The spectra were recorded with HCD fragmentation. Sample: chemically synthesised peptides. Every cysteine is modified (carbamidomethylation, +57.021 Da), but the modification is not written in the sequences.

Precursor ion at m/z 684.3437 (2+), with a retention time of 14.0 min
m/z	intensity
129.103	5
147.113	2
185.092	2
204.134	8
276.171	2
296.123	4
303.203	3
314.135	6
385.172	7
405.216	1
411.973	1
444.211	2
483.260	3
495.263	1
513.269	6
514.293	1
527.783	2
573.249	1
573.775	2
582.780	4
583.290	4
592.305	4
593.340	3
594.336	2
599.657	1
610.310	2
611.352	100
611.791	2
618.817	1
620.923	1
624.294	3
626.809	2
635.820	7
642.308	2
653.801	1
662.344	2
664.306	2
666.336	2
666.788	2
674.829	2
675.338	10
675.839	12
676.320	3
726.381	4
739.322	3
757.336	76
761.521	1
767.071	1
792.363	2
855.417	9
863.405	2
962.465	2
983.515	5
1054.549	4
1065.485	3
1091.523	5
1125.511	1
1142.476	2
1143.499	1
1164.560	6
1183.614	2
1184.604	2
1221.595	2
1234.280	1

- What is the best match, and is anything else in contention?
  PSEAKEDPPNVGK (confidence 99%)

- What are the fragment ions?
  y1-18 129.103; y1 147.113; b2 185.092; y2 204.134; b3-18 296.123; y3 303.203; b3 314.135; b4 385.172; AKED internal 444.211; y9-18^2 483.260; b5-18 495.263; b5 513.269; y5 514.293; y10^2 527.783; b11-18^2 573.775; b11^2 582.780; y11-18^2 583.290; y11^2 592.305; y6 611.352; b6-18 624.294; y12-18^2 626.809; y12^2 635.820; b6 642.308; parent-18^2 675.338; parent-17^2 675.839; y7 726.381; b7-18 739.322; b7 757.336; y8 855.417; y9 983.515; y10 1054.549; b10 1065.485; b11 1164.560; y11 1183.614; b12 1221.595